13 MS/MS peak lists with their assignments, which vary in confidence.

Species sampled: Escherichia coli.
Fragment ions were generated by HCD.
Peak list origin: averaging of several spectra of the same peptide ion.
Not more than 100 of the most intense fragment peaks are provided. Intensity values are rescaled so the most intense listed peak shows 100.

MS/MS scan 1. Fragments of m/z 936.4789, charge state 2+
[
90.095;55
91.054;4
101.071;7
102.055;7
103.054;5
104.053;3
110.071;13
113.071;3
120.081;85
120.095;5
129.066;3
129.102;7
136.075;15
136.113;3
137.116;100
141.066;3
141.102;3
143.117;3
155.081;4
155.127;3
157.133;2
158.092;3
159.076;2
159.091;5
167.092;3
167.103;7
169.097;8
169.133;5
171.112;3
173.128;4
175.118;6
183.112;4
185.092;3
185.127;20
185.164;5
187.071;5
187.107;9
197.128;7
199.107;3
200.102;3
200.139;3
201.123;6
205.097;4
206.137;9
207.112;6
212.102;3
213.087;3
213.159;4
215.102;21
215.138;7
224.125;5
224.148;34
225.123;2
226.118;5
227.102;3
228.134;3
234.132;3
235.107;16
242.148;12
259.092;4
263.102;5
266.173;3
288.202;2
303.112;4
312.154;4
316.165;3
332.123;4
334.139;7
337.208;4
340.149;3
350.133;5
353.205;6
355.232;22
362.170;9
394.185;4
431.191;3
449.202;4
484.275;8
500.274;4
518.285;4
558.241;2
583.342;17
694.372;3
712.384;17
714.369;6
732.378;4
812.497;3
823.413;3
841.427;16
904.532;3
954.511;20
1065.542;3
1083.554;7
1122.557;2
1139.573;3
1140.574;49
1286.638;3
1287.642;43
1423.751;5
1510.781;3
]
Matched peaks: 185.127: y1+ | 242.148: y2+ | 355.232: y3+ | 484.275: y4+ | 583.342: y5+ | 712.384: y6+ | 841.427: y7+ | 954.511: y8+ | 1083.554: y9+ | 1140.574: y10+ | 1287.642: y11+ | 1423.751: y12+ | 1510.781: y13+ | 215.102: b2+ | 362.170: b3+ | 449.202: b4+ | 732.378: b6+ | 225.123: y2-NH3+ | 694.372: y6-H2O+ | 823.413: y7-H2O+ | 1065.542: y9-H2O+ | 1122.557: y10-H2O+ | 431.191: b4-H2O+ | 714.369: b6-H2O+ | 187.107: a2+ | 143.117: internal-LG-CO | 159.076: internal-GE-CO | 171.112: internal-LG | 187.071: internal-GE | 205.097: internal-FG | 206.137: internal-SK(+8.01)-H2O | 207.112: internal-FS-CO | 224.148: internal-SK(+8.01) | 235.107: internal-FS | 259.092: internal-EE | 263.102: internal-DF | 332.123: internal-DFS-H2O | 334.139: internal-FGE | 350.133: internal-DFS | 518.285: internal-FSK(+8.01)F | 102.055: imm. E | 120.081: imm. F
Putative IDs:
1. VDFSK(+8.01)FGEIEEVELGR(+10.01) - near certain

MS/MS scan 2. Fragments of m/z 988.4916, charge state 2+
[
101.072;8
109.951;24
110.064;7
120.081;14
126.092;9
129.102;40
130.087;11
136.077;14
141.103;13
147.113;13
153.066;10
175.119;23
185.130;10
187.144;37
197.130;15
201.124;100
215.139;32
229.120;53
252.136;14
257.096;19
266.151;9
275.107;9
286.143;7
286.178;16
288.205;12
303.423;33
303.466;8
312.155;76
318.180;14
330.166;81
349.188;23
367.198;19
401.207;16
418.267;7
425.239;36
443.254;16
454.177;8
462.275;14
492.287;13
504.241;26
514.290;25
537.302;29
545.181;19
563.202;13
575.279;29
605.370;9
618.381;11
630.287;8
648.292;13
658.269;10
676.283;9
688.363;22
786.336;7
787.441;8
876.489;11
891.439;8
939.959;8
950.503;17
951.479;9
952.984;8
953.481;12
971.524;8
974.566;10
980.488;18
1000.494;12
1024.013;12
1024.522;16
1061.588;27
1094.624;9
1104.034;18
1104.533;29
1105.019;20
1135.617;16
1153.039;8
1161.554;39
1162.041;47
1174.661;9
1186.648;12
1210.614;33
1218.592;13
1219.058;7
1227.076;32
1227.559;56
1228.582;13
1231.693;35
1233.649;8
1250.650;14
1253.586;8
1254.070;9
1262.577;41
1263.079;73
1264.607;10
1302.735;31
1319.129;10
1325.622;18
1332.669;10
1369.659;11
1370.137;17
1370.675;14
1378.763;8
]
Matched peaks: 147.113: y1+ | 318.180: y3+ | 504.241: y5+ | 575.279: y6+ | 688.363: y7+ | 787.441: y8+ | 950.503: y9+ | 1135.617: y11+ | 1250.650: y12+ | 1378.763: y13+ | 952.984: y17++ | 129.102: y1-H2O+ | 130.087: y1-NH3+ | 1061.588: y10-NH3+ | 1233.649: y12-NH3+ | 120.081: imm. F | 136.077: imm. Y | 953.481: y17++ iso1
Putative IDs:
1. ASEFYKDGKYVLAGEGNK - very likely

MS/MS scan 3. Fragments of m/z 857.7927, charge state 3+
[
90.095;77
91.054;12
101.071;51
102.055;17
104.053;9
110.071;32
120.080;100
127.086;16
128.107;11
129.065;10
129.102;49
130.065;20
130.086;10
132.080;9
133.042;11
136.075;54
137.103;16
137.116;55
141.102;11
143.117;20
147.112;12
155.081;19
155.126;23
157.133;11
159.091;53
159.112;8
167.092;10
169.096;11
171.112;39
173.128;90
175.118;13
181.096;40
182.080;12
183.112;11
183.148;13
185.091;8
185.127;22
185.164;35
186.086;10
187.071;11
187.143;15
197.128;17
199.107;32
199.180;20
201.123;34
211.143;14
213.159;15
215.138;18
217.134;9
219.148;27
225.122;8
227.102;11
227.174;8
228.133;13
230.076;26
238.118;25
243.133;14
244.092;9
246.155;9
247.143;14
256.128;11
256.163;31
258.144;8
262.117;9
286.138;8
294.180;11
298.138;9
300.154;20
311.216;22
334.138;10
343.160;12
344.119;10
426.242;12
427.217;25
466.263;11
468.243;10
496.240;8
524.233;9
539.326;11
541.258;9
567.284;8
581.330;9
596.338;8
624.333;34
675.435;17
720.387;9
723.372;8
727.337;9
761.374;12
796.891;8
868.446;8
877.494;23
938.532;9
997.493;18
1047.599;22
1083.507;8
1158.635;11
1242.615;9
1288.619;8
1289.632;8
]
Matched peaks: 155.126: y1+ | 311.216: y3+ | 426.242: y4+ | 539.326: y5+ | 675.435: y6+ | 877.494: y8+ | 1047.599: y10+ | 201.123: b2+ | 137.116: y1-H2O+ | 1158.635: y11-NH3+ | 183.112: b2-H2O+ | 173.128: a2+ | 101.071: imm. Q | 159.091: imm. W
Putative IDs:
1. TVPTLDNWQLDLQGISDK(+8.01)LDGVK(+8.01) - very likely

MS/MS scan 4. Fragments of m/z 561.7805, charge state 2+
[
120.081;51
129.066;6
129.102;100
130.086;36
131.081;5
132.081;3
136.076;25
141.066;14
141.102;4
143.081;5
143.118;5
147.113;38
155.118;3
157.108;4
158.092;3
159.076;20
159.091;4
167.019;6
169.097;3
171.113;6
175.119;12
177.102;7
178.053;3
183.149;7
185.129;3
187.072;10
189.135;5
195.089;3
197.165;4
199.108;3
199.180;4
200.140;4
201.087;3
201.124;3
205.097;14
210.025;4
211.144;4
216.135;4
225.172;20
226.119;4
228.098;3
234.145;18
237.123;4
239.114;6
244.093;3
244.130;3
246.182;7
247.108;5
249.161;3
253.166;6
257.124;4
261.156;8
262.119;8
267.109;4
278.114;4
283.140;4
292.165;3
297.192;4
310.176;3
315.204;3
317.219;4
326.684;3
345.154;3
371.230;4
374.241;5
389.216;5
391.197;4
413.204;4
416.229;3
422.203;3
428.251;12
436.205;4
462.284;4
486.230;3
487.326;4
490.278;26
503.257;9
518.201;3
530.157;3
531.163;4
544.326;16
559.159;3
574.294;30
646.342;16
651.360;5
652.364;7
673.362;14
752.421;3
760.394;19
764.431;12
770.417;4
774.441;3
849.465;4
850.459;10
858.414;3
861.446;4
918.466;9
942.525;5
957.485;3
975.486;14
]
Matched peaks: 175.119: y1+ | 389.216: y3+ | 503.257: y4+ | 574.294: y5+ | 673.362: y6+ | 760.394: y7+ | 861.446: y8+ | 918.466: y9+ | 975.486: y10+ | 205.097: b2+ | 262.119: b3+ | 157.108: y1-H2O+ | 158.092: y1-NH3+ | 486.230: y4-NH3+ | 345.154: b4-H2O+ | 177.102: a2+ | 257.124: internal-ANA | 120.081: imm. F
Putative IDs:
1. FGGTSVANAE(+14.02)R - near certain

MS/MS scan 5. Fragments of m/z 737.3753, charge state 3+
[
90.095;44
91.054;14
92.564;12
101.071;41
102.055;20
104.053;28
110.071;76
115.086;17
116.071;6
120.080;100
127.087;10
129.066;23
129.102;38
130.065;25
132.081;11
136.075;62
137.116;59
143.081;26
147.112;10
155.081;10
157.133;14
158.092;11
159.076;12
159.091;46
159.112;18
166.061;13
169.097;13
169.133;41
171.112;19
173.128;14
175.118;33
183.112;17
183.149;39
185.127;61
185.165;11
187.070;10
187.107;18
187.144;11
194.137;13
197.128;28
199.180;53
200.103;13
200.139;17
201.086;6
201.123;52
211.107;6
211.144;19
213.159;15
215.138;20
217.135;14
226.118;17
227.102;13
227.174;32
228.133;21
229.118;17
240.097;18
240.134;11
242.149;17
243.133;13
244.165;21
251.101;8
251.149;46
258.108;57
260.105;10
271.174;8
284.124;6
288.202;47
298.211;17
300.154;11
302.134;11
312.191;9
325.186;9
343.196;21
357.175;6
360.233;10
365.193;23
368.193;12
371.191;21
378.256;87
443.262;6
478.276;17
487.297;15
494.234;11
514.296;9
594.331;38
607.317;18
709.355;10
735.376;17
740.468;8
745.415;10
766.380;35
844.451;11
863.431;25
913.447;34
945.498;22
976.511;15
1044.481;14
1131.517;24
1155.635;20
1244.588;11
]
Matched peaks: 175.118: y1+ | 251.149: b2+ | 365.193: b3+ | 478.276: b4+ | 607.317: b5+ | 735.376: b6+ | 368.193: b6++ | 863.431: b7+ | 976.511: b8+ | 158.092: y1-NH3+ | 357.175: internal-NIE | 371.191: internal-IEQ | 494.234: internal-HNIE | 101.071: imm. Q | 102.055: imm. E | 104.053: imm. M | 110.071: imm. H | 120.080: imm. F
Putative IDs:
1. LHNIEQQLLSMFGDTDGK(+8.01)R - near certain

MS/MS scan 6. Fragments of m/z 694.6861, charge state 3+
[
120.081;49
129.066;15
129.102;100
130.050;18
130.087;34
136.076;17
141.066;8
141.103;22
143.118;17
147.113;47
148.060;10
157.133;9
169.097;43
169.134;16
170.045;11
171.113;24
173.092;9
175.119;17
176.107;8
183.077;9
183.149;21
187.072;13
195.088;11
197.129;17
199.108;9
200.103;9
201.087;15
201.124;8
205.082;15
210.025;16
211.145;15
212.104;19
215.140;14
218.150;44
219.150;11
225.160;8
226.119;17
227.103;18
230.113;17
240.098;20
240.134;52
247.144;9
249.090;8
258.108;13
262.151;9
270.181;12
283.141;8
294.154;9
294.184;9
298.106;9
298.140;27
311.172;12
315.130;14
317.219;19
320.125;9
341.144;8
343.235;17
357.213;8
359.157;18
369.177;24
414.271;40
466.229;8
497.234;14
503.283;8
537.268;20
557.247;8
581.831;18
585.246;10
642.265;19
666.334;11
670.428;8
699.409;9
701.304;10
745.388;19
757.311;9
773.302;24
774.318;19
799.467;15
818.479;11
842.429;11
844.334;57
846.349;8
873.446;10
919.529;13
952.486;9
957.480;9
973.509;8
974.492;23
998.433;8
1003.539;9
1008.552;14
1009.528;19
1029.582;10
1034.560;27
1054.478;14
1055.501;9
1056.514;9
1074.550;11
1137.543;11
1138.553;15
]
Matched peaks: 147.113: y1+ | 218.150: y2+ | 317.219: y3+ | 414.271: y4+ | 670.428: y6+ | 799.467: y7+ | 320.125: b2+ | 585.246: b4+ | 642.265: b5+ | 773.302: b6+ | 844.334: b7+ | 1054.478: b9+ | 129.102: y1-H2O+ | 130.087: y1-NH3+ | 201.124: y2-NH3+ | 873.446: y16-NH3++ | 557.247: a4+ | 341.144: internal-TQE-H2O | 359.157: internal-TQE | 136.076: imm. Y | 219.150: y2+ iso1 | 774.318: b6+ iso1
Putative IDs:
1. (+27.99)-YQQHGMAPLTQEQKPVAK - near certain

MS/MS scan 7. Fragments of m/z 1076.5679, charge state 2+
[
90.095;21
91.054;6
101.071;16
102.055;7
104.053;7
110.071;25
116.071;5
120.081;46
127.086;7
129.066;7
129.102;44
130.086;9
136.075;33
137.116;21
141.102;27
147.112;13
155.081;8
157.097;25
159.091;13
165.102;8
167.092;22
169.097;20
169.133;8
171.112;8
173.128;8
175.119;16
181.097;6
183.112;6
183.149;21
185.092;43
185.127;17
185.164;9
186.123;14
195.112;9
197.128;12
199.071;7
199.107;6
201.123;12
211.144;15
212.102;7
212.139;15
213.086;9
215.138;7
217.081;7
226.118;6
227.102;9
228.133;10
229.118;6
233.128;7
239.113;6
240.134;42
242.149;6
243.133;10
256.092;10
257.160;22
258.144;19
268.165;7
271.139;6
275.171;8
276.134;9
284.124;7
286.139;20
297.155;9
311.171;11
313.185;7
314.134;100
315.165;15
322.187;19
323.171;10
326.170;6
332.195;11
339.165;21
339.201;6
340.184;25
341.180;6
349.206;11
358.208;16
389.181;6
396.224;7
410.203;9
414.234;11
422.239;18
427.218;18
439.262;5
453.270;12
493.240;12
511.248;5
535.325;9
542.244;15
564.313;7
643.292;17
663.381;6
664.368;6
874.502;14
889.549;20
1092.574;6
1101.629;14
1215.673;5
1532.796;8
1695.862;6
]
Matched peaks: 175.119: y1+ | 322.187: y2+ | 564.313: y4+ | 663.381: y5+ | 889.549: y7+ | 1101.629: y9+ | 1215.673: y10+ | 1532.796: y13+ | 1695.862: y14+ | 257.160: b2+ | 358.208: b3+ | 240.134: b2-NH3+ | 341.180: b3-NH3+ | 439.262: b4-H2O+ | 326.170: internal-PDL | 102.055: imm. E | 120.081: imm. F | 136.075: imm. Y
Putative IDs:
1. AK(+57.02)TVYSTENPDLLVLEFR - very likely
2. (+57.02)-AKTVYSTENPDLLVLEFR - long shot
The fragments leave the site open.

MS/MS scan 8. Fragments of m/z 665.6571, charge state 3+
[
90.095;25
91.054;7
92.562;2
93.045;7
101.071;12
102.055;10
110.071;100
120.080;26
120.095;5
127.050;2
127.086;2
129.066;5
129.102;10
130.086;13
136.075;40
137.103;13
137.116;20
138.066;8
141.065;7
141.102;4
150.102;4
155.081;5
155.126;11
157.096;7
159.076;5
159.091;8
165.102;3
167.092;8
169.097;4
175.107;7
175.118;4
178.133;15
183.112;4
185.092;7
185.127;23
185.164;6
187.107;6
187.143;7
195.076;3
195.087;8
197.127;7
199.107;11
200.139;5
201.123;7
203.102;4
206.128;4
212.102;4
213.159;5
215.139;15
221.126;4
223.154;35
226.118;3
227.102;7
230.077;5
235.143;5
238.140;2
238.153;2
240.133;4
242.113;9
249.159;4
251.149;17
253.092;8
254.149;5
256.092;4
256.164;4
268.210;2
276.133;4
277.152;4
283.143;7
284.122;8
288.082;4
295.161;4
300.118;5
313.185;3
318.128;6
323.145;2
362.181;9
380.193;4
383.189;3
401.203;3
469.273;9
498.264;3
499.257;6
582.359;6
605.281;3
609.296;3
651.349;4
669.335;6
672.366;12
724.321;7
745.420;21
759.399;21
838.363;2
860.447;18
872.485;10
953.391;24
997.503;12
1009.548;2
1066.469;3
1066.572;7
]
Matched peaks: 175.118: y1+ | 251.149: b2+ | 380.193: b3+ | 362.181: b3-H2O+ | 238.140: b4-H2O++ | 223.154: a2+ | 288.082: internal-N(+0.98)GD | 102.055: imm. E | 110.071: imm. H | 136.075: imm. Y
Putative IDs:
1. HIEIN(+0.98)GDNLHDYLGVQ(+0.98)R - long shot
2. HIEIN(+0.98)GDN(+0.98)LHDYLGVQR - long shot
3. HIEINGDN(+0.98)LHDYLGVQ(+0.98)R - long shot
The fragments leave the site open.

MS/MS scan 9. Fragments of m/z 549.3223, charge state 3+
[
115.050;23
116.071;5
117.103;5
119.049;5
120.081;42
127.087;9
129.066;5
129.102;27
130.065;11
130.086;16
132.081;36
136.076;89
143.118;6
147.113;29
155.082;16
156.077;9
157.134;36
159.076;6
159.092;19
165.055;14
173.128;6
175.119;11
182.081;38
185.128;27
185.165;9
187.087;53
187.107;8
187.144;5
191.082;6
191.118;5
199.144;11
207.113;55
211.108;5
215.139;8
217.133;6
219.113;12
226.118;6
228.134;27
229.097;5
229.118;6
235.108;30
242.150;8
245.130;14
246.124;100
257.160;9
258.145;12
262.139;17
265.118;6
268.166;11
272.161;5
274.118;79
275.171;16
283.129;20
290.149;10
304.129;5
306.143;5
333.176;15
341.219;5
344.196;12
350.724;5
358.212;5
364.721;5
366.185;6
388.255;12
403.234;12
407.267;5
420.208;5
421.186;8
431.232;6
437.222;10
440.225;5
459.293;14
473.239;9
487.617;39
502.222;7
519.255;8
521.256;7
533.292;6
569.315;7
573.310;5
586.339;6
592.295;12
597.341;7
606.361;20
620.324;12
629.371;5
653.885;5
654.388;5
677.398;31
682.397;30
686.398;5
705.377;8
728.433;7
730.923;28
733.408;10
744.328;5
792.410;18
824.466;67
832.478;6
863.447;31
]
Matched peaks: 147.113: y1+ | 262.139: y2+ | 333.176: y3+ | 533.292: y5+ | 620.324: y6+ | 733.408: y7+ | 832.478: y8+ | 185.128: b2+ | 129.102: y1-H2O+ | 130.086: y1-NH3+ | 258.145: y5-H2O++ | 597.341: b6-H2O+ | 157.134: a2+ | 136.076: imm. Y
Putative IDs:
1. IAPGLYK(+71.04)VLSSIADK - near certain

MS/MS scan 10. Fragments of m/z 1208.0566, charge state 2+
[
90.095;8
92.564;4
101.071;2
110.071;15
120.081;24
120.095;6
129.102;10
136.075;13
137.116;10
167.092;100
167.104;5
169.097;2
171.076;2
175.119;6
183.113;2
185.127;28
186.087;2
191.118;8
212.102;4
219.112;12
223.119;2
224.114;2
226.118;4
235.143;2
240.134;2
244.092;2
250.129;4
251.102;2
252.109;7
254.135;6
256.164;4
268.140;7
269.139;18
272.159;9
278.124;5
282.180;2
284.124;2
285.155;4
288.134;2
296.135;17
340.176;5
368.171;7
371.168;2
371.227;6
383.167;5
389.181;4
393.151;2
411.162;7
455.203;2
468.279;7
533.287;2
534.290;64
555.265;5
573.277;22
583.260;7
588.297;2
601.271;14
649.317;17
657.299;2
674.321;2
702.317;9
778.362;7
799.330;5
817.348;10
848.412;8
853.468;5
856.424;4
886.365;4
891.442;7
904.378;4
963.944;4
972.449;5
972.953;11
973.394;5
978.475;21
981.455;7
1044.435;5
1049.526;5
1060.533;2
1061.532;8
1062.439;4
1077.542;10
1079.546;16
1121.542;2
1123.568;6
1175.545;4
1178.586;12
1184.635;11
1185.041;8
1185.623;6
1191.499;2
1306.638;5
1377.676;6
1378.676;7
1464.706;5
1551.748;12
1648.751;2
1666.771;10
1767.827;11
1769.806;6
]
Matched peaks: 219.112: b2+ | 601.271: b5+ | 702.317: b6+ | 817.348: b7+ | 904.378: b8+ | 1062.439: b10+ | 583.260: b5-H2O+ | 799.330: b7-H2O+ | 886.365: b8-H2O+ | 973.394: b9-H2O+ | 1044.435: b10-H2O+ | 191.118: a2+ | 573.277: a5+ | 674.321: a6+ | 101.071: imm. Q | 110.071: imm. H | 120.081: imm. F | 136.075: imm. Y
Putative IDs:
1. FAS(+57.02)THTDSSAQTVSLEDYVSR(+57.02) - very likely

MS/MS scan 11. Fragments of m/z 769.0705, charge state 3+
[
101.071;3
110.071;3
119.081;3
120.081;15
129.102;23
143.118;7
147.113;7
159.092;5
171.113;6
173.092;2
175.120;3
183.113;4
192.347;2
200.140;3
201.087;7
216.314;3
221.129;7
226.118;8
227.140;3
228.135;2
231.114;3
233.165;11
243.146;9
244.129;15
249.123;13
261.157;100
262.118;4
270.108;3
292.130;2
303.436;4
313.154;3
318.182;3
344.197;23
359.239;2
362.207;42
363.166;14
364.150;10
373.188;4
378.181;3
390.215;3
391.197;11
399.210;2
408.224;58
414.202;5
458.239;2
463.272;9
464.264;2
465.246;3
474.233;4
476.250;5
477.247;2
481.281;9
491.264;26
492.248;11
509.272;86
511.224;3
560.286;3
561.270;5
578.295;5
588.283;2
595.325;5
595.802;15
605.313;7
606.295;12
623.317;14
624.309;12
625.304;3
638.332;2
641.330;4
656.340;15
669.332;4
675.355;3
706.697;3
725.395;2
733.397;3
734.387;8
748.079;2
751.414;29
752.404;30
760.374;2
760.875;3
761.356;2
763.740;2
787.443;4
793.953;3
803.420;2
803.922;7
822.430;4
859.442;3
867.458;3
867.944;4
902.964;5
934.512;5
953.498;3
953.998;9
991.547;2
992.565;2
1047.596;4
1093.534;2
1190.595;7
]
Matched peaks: 175.120: y1+ | 359.239: y3+ | 787.443: y8+ | 934.512: y9+ | 1047.596: y10+ | 803.420: y15++ | 867.458: y16++ | 953.498: y18++ | 171.113: b2+ | 143.118: a2+ | 101.071: imm. Q | 120.081: imm. F
Putative IDs:
1. AVTQTAQAC(+57.02)DLVIFGAKGDLAR - very likely

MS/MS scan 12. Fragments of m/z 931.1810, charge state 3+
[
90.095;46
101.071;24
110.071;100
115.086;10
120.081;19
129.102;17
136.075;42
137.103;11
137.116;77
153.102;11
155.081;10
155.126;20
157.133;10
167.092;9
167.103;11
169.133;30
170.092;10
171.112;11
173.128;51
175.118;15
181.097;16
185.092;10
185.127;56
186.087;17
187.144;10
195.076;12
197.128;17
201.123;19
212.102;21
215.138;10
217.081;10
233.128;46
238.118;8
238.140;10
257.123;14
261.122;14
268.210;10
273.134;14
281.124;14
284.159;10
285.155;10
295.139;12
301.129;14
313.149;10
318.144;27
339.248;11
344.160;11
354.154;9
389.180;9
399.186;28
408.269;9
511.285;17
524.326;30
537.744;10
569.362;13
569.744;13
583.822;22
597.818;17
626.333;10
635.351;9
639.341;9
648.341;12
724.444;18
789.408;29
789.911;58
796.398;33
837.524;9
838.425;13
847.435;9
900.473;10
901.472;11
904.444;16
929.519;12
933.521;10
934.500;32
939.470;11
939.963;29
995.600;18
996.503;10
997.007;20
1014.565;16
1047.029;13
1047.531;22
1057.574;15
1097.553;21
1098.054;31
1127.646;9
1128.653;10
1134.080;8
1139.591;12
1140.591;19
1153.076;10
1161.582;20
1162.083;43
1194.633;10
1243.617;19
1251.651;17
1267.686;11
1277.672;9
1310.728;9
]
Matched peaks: 155.126: y1+ | 268.210: y2+ | 339.248: y3+ | 524.326: y5+ | 724.444: y7+ | 837.524: y8+ | 995.600: y10+ | 1310.728: y13+ | 201.123: b2+ | 408.269: b4+ | 137.116: y1-H2O+ | 173.128: a2+ | 257.123: internal-GQA | 284.159: internal-PVS | 285.155: internal-VGQ | 399.186: internal-PVSD | 101.071: imm. Q | 110.071: imm. H
Putative IDs:
1. TVK(+8.01)APREEQHTPVSDISALTVGQALK(+8.01) - very likely

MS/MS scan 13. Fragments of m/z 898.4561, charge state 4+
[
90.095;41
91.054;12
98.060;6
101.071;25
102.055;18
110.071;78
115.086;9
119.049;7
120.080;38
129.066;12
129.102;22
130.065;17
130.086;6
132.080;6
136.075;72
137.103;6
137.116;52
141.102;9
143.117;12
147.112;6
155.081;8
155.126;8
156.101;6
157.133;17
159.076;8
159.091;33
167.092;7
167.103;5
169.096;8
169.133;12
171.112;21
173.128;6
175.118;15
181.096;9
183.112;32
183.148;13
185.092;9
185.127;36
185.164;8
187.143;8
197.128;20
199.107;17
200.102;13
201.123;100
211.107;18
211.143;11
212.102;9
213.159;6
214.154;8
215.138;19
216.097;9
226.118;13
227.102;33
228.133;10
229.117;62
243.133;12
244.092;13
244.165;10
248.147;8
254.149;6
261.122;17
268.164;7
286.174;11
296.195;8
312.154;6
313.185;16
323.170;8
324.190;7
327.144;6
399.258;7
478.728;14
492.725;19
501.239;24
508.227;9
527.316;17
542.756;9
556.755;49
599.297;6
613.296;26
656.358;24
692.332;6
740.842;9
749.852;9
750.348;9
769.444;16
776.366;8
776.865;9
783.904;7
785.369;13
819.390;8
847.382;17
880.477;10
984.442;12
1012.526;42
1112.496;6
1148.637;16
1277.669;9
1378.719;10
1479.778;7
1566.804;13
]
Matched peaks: 185.127: y1+ | 286.174: y2+ | 399.258: y3+ | 527.316: y4+ | 656.358: y5+ | 769.444: y6+ | 1012.526: y8+ | 1148.637: y9+ | 1277.669: y10+ | 1378.719: y11+ | 1479.778: y12+ | 1566.804: y13+ | 783.904: y13++ | 229.117: b2+ | 268.164: y2-H2O+ | 880.477: y7-NH3+ | 211.107: b2-H2O+ | 324.190: b3-H2O+ | 102.055: a1+ | 201.123: a2+ | 323.170: internal-PPQ | 101.071: imm. Q | 110.071: imm. H | 159.091: imm. W
Putative IDs:
1. EVLPPQHNC(+58.01)LHQLWSALSTTEK(+8.01)DQLEQITR(+10.01) - very likely